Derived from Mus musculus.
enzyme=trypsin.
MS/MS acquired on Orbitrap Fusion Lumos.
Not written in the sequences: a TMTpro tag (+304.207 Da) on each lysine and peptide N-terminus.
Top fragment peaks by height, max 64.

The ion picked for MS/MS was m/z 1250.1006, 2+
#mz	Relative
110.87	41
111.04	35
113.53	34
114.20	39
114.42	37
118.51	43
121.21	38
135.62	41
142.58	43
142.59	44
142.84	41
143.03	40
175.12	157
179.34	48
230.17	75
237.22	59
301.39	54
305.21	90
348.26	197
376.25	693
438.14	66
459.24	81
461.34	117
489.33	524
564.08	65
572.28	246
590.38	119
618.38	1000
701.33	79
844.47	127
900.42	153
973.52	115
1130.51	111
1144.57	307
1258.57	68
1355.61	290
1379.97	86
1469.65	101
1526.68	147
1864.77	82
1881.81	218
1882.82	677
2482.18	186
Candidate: ALEPEEGNPQTEAQENGPER (0.99)
Elemental formula: C97[13C]7H164N28[15N]2O41
Bond coverage: 12 of 19
Organism: Mus musculus
Measured neutral mass: 2498.187 Da
Order not shown by the fragments: P4-E5, T11-E12, A13-E15, N16-E19
Labelled peaks: 175.12 y1, 305.21 whole tag, 348.26 a1, 376.25 b1, 461.34 a2, 489.33 b2, 572.28 y5, 590.38 a3, 618.38 b3, 844.47 b5, 900.42 y8, 973.52 b6, 1130.51 y10, 1144.57 b8, 1258.57 y11, 1355.61 y12, 1469.65 y13, 1526.68 y14, 1864.77 y17-NH3, 1881.81 y17